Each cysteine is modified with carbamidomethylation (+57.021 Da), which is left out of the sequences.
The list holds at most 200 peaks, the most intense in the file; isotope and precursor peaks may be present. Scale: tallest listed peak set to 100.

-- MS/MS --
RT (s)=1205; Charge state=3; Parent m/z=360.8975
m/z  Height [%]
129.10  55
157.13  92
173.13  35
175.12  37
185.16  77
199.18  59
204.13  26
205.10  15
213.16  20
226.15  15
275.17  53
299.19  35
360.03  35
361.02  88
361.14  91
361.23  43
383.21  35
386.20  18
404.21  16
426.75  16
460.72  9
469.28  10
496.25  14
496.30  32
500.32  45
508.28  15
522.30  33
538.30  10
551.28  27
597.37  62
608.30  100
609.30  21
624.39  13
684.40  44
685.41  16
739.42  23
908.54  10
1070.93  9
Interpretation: ALIVSPPKAGK
Conf.: confident
Modified residues: none; Chemical formula: C50H89N13O13; Calculated mass: 1079.6703 Da; Precursor error: +0.4 ppm; Intensity explained: 31%; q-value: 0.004; Protein: Transcription termination factor Rho (rho, I7G6F1); Protein positions: 432-442; Protein's organism: Mycolicibacterium smegmatis
Peak annotations: y1-H2O = 129.10; a2 = 157.13; y2 = 204.13; y3 = 275.17; y6++ = 299.19; y5 = 500.32; y6 = 597.37; y7 = 684.40; y7 isotope = 685.41

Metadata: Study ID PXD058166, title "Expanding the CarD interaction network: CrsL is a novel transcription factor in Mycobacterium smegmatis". This sample is of Mycolicibacterium smegmatis origin. Experimental condition: material: cells; genotype: ApeB-FLAG; treatment: anhydrotetracycline induction; dose: 10 ng/mL anhydrotetracycline; time: stationary phase (24 h); medium: Middlebrook 7H9 with 0.2% glycerol and 0.05% Tween 80; extract: anti-FLAG immunoprecipitation eluate. Protein digestion was performed with trypsin. Precursors were fragmented using HCD; instrument: Orbitrap Fusion Lumos.